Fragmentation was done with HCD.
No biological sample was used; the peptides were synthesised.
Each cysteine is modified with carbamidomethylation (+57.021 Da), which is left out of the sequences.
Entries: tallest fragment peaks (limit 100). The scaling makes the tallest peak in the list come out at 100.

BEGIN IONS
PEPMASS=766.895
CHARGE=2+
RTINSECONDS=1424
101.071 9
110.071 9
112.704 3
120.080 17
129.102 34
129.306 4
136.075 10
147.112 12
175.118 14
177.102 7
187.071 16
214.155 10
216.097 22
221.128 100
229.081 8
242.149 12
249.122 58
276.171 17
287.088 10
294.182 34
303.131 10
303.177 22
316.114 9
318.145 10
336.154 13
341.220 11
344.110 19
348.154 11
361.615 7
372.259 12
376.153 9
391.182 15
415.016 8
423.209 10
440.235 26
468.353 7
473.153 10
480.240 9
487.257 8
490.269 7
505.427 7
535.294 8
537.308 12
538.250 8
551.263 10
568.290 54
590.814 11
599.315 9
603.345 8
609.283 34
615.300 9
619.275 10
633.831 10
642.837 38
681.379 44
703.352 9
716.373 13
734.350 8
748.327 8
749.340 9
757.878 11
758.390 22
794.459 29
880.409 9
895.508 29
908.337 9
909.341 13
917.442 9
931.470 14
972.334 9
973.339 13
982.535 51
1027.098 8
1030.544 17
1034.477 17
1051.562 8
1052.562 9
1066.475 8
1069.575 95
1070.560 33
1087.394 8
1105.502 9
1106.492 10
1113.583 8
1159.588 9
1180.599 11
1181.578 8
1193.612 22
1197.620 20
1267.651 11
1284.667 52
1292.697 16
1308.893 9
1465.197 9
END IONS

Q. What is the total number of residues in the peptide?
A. 13 amino acid residues.

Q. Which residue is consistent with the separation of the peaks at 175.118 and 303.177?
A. For a gap of 128.059, the match is glutamine (Q), with residue mass 128.059.

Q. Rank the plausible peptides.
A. TFSQSSTLIQHQR
Certainty: 99%
Alternatives: none

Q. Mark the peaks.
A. 221.13 a2 | 1069.58 y9 | 249.12 b2 | 568.29 y4 | 1284.67 y11 | 982.54 y8 | 681.38 y5 | 642.84 y11(2+) | 895.51 y7 | 794.46 y6 | 440.24 y3 | 216.10 int(SQ) | 303.18 y2 | 758.39 prec-NH3(2+) | 1197.62 y10 | 120.08 immonium F | 175.12 y1 | 716.37 y12(2+) | 336.15 b3 | 242.15 int(IQ) | 1180.60 y10-NH3 | 757.88 prec-H2O(2+) | 590.81 y10-NH3(2+) | 1267.65 y11-NH3 | 551.26 y4-NH3 | 423.21 y3-NH3 | 303.13 int(SQS) | 318.15 b3-H2O | 633.83 y11-H2O(2+) | 214.16 int(IQ-CO) | 110.07 immonium H | 101.07 immonium Q | 1052.56 y9-NH3 | 599.32 y10(2+) | 535.29 y9(2+) | 1051.56 y9-H2O

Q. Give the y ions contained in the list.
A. y1, y2, y3, y4, y5, y6, y7, y8, y9, y10, y11 and y12.

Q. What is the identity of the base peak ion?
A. The ion observed at m/z 221.128 is a2. It represents the first 2 residues (TF), charge 1+, minus CO.

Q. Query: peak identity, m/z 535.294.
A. It is y9(2+) at m/z 535.294: the last 9 residues (SSTLIQHQR), charge 2+.

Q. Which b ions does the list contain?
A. b2 and b3.